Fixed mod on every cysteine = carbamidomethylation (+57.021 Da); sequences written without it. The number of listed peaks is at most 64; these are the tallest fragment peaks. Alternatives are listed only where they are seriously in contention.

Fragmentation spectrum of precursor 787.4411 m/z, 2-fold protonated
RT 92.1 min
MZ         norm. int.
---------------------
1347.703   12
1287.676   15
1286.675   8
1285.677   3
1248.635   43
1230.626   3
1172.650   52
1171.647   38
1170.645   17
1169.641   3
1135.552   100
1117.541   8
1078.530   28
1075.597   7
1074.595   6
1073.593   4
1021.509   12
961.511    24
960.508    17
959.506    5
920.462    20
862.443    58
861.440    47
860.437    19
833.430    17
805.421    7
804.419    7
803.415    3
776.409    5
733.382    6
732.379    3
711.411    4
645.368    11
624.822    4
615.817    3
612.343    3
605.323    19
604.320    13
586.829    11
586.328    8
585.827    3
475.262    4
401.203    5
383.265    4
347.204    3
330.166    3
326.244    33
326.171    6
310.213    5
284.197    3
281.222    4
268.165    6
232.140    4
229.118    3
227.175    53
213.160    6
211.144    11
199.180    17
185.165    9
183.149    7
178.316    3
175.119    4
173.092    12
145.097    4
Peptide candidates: {"LLVIGGTSGMGLQTAR": "near certain"}
Mods: none | Monoisotopic mass: 1572.8658 Da | Matched intensity: 47%
Explained peaks: 145.097 (TA-CO internal), 173.092 (TA internal), 175.119 (y1), 185.165 (LV-CO internal), 199.180 (a2), 213.160 (LV internal), 227.175 (b2), 326.244 (b3), 347.204 (y3), 383.265 (LVIG internal), 475.262 (y4), 615.817 (y13-H2O++), 624.822 (y13++), 645.368 (y6), 776.409 (y7), 833.430 (y8), 920.462 (y9), 1021.509 (y10), 1078.530 (y11), 1117.541 (y12-H2O), 1135.552 (y12), 1230.626 (y13-H2O), 1248.635 (y13), 1347.703 (y14)

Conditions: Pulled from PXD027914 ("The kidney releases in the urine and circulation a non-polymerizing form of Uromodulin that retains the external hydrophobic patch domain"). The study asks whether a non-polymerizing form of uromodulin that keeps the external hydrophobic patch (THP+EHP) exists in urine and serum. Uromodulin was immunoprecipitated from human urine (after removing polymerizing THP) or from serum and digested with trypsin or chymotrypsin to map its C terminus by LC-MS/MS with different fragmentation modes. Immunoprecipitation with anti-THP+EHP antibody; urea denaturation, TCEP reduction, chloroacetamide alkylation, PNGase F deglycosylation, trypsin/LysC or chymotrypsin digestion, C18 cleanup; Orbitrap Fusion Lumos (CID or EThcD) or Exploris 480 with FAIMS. Conditions of this sample: organism: Homo sapiens; method: Orbitrap Fusion Lumos, trypsin digest, EThcD. Proteins were subjected to digestion with trypsin. The experiment used HCD for fragmentation.